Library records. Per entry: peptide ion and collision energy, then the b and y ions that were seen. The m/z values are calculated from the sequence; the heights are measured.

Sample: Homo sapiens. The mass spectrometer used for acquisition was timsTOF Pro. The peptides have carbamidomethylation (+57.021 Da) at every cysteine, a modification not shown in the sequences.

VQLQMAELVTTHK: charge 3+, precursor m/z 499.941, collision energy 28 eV
[341.218, 42] = b3
[385.219, 34] = y3
[449.753, 100] = y8^2
[469.277, 30] = b4
[486.267, 35] = y4
[585.336, 79] = y5
[600.317, 36] = b5
[671.354, 61] = b6
[698.420, 44] = y6
[800.397, 24] = b7
[827.462, 28] = y7
[898.499, 48] = y8
[1029.540, 36] = y9

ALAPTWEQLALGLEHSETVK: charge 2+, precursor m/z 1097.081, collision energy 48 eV
[347.229, 38] = y3
[454.266, 100] = b5
[563.304, 42] = y5
[640.345, 66] = b6
[700.362, 50] = y6
[769.388, 52] = b7
[829.405, 15] = y7
[897.446, 45] = b8
[999.511, 34] = y9
[1010.531, 25] = b9
[1081.568, 57] = b10
[1112.595, 35] = y10
[1183.632, 34] = y11
[1296.716, 78] = y12
[1424.774, 51] = y13

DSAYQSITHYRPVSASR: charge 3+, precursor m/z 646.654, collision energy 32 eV
[274.103, 96] = b3
[437.167, 65] = b4
[536.786, 67] = y9^2
[565.225, 33] = b5
[587.310, 58] = y10^2
[616.341, 64] = y6
[643.852, 75] = y11^2
[687.368, 74] = y12^2
[751.397, 100] = y13^2
[765.341, 41] = b7
[772.442, 54] = y7
[832.929, 51] = y14^2
[868.447, 79] = y15^2

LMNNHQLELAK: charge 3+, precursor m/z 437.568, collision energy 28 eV
[331.234, 66] = y3
[460.277, 100] = y4
[473.218, 64] = b4
[476.764, 78] = y8^2
[573.361, 63] = y5
[599.306, 43] = y10^2
[610.277, 61] = b5
[701.419, 48] = y6
[738.335, 57] = b6
[838.478, 41] = y7